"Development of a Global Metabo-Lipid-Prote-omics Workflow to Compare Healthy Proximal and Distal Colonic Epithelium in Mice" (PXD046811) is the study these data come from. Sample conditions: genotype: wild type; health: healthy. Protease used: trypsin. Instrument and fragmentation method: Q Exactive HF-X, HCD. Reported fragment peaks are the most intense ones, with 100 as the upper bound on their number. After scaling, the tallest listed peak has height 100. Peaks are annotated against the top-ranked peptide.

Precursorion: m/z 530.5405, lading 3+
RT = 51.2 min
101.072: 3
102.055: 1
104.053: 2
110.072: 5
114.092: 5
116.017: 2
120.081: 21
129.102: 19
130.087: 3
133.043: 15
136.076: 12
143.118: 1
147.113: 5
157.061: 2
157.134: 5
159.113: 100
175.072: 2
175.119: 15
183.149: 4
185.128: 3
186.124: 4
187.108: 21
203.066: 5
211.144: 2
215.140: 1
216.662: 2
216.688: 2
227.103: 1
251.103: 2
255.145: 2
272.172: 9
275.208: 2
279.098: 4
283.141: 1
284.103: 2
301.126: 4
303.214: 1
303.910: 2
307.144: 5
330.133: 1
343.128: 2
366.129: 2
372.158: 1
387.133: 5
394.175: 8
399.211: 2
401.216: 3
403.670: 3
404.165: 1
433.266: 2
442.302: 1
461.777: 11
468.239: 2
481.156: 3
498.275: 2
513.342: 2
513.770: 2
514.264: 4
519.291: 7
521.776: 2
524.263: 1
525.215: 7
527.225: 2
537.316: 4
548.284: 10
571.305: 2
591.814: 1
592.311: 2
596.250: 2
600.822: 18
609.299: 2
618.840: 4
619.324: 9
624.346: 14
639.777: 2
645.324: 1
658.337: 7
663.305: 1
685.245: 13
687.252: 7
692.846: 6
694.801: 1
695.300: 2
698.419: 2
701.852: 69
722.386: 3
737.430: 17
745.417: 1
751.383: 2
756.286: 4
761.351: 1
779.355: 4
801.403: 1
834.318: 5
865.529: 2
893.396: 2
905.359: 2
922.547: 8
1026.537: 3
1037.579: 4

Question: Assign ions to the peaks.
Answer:
147.113  y1
307.144  y2
394.175  y3
525.215  y4
685.245  y5
343.128  y5^2+
756.286  y6
301.126  b2
527.225  b4
687.252  b5
834.318  b6
905.359  b7
129.102  y1-H2O
130.087  y1-NH3
102.055  imm E
104.053  imm M
110.072  imm H
120.081  imm F
133.043  imm C(cam)
136.076  imm Y

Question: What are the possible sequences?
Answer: YHPEC[+57.0215]FAC[+57.0215]MSC[+57.0215]K, 99%